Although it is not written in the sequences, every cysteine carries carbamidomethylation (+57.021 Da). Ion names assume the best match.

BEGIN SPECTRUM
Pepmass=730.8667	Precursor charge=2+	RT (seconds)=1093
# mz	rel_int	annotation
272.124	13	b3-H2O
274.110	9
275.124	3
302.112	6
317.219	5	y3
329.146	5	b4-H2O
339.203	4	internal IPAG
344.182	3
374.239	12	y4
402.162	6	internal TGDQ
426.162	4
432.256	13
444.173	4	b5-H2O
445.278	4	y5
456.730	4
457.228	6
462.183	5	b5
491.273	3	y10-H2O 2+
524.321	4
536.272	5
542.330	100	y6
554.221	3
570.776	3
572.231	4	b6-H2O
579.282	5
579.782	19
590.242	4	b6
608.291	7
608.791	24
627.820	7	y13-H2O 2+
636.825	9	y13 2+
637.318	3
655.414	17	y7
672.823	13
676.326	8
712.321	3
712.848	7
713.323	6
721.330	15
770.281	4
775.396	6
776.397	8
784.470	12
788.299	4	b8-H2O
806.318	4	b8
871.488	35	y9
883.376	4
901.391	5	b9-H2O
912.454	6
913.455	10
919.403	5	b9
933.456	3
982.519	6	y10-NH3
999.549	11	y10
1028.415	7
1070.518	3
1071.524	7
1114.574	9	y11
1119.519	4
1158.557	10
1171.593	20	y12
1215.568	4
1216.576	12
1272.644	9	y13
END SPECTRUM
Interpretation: STTGDQSEIPAGLGK
Reliability: 99%
Modifications: none
Elemental formula: C60H101N17O25
Calculated monoisotopic mass: 1459.7155 Da
Precursor error: +2.3 ppm
Explained intensity: 53%
Cleavages seen: 10 of 14
From protein: Peptidase, M4 (Thermolysin) family (MXAN_2754, Q1D8Q2)
Location: 150-164
Observed mass: 1459.719 Da
Order taken from the database: S1-T2, S7-E8, L13-K15

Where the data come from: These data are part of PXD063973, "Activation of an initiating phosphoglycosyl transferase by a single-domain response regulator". Taxonomy: Myxococcus xanthus DK 1622. Conditions of this sample: strain: DK1622 background; material: cells. Proteins were subjected to digestion with trypsin. Instrument: Orbitrap Exploris 480; fragmentation: HCD.